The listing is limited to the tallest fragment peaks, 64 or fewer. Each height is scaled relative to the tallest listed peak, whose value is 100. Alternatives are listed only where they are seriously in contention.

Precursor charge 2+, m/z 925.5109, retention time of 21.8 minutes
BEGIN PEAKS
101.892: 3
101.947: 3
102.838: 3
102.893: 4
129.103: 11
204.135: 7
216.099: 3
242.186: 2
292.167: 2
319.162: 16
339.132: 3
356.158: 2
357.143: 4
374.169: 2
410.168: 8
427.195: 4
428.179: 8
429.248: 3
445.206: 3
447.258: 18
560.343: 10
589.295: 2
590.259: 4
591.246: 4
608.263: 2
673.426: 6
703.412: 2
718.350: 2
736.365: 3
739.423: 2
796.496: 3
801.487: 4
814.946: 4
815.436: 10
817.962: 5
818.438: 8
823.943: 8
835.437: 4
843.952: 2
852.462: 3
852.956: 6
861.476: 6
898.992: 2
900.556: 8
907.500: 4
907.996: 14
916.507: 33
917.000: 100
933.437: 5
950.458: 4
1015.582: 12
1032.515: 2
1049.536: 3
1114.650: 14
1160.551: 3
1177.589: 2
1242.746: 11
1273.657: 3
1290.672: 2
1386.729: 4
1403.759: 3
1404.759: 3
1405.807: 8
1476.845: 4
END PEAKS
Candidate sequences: {"QSGTAYKVDVQLLKDGK": 0.99}
PTMs: none; Explained intensity: 85%; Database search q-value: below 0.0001; Protein's organism: Methanococcus maripaludis; Measured neutral mass: 1849.007 Da; Residues the ladder does not order: G3-T4
Explained peaks:
y1-H2O+	129.103
y2+	204.135
b2+	216.099
internal LK	242.186
internal YK	292.167
y3+	319.162
b4-H2O+	356.158
b4-NH3+	357.143
b4+	374.169
b5-H2O+	427.195
b5-NH3+	428.179
y4-H2O+	429.248
b5+	445.206
y4+	447.258
y5+	560.343
b11++	589.295
b6-H2O+	590.259
b6-NH3+	591.246
y6+	673.426
y12++	703.412
b7-H2O+	718.350
b7+	736.365
y7+	801.487
b15-H2O++	814.946
b15-NH3++	815.436
y15++	817.962
b15++	823.943
b8+	835.437
b16++	852.462
b16++ isotope	852.956
y16++	861.476
y8+	900.556
parent-H2O++	916.507
parent-NH3++	917.000
b9-NH3+	933.437
b9+	950.458
y9+	1015.582
b10+	1049.536
y10+	1114.650
b11+	1177.589
y11+	1242.746
b12-NH3+	1273.657
b12+	1290.672
b13-NH3+	1386.729
b13+	1403.759
b13+ isotope	1404.759
y12+	1405.807
y13+	1476.845

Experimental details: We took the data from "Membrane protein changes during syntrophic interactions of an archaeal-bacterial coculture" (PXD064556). The study covers Nitratidesulfovibrio vulgaris str. Hildenborough and Methanococcus maripaludis S2. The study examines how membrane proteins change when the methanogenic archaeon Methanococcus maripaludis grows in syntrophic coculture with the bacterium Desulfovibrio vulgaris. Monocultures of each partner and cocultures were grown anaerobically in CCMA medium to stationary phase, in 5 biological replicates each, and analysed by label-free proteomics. Protease: trypsin. Acquisition details: instrument Orbitrap Exploris 480, fragmentation HCD.